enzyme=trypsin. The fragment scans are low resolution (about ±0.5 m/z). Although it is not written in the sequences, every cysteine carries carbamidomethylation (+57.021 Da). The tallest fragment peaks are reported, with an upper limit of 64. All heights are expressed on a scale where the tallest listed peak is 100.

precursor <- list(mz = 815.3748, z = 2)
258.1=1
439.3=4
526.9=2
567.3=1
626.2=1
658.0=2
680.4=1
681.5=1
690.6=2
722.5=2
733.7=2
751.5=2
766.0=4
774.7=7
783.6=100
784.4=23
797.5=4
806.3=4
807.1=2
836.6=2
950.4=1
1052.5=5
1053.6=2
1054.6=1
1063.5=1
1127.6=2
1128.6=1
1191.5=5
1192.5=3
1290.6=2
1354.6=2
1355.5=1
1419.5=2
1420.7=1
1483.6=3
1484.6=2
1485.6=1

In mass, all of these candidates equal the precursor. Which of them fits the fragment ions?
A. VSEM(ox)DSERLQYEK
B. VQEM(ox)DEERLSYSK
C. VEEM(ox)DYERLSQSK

Option: A; peptide: VSEM(ox)DSERLQYEK.

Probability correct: 99%
Fragment assignments: 439.3 y3; 567.3 y4; 658.0 y10^2; 680.4 y5; 766.0 y12^2; 806.3 p-18^2; 950.4 b8; 1052.5 y8; 1053.6 y8 M+1; 1063.5 b9; 1191.5 b10; 1192.5 b10 M+1; 1354.6 b11; 1355.5 b11 M+1; 1483.6 b12; 1484.6 b12 M+1